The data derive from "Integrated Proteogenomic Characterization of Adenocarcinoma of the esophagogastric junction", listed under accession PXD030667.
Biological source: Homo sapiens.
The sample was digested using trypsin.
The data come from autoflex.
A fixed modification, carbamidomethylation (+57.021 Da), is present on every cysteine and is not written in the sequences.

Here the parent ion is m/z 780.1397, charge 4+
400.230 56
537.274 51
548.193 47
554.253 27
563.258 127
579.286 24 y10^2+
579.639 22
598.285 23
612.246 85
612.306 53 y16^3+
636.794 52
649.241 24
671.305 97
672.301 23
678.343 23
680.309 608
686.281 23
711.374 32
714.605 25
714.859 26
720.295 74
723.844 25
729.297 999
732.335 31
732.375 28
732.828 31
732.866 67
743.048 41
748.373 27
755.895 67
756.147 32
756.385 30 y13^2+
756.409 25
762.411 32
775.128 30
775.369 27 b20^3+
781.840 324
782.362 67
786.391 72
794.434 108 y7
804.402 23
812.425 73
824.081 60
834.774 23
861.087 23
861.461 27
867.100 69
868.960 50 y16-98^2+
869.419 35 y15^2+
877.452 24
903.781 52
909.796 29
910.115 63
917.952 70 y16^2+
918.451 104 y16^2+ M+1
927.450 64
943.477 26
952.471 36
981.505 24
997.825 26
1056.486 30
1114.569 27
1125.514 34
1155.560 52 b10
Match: KQQQLEEEAAKPPEPEKPVS(+79.97)PPPVEQK [60%]
Neutral mass: 3116.530 Da